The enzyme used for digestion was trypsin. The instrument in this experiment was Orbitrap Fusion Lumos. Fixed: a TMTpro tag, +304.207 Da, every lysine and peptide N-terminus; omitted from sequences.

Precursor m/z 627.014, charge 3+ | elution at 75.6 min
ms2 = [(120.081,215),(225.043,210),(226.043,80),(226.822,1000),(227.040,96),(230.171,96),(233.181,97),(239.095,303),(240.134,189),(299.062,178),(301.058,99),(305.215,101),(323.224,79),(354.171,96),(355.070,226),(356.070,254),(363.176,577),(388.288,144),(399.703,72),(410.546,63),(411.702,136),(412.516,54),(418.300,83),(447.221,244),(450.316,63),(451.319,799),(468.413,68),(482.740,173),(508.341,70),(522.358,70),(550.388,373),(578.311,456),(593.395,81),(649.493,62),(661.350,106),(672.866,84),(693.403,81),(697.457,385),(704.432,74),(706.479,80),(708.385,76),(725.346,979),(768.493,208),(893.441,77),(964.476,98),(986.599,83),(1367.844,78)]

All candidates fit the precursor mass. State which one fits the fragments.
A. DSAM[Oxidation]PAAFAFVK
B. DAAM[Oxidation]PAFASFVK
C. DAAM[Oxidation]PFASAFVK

Choice A, DSAM[Oxidation]PAAFAFVK. Looking at matched b and y ions, we get 9 for A, 3 for B and 4 for C.

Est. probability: 99%
Assignments:
y1 451.319
y2 550.388
y3 697.457
y4 768.493
y6 986.599
b3 578.311
b4 725.346
b6 893.441
b7 964.476
b4-CH4SO 661.350
int PAA 240.134
Imm-F 120.081
cleaved tag 305.215